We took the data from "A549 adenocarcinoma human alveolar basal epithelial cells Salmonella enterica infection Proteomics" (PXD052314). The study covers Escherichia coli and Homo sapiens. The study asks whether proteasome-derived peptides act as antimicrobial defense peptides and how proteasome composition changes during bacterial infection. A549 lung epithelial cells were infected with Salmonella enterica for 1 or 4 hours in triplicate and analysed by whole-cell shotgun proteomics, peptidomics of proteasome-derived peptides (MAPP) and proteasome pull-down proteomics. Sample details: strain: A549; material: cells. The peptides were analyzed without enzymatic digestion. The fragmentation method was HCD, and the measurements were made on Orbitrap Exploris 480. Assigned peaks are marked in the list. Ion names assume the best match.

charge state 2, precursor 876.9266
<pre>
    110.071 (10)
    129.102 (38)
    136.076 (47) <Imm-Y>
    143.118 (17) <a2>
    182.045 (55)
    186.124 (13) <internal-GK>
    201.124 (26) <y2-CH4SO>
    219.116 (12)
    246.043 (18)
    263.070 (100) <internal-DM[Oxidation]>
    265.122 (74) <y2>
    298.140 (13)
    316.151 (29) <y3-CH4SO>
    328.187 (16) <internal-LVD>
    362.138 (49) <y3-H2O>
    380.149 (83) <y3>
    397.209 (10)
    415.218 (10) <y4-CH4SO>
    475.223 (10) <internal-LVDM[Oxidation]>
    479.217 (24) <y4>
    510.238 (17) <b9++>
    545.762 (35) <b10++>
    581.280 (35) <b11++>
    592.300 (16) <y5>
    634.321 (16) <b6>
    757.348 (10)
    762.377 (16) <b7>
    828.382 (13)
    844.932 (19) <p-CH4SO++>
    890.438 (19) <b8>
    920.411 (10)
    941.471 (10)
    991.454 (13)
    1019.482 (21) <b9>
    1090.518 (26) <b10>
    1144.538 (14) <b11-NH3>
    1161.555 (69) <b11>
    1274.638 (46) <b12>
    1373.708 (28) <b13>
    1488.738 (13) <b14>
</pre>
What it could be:
1. GLYGKDQQEAALVDM[Oxidation]V (confidence 99%)
Modified residues: oxidation on M15
Calculated mass: 1751.8400 Da
Species: Homo sapiens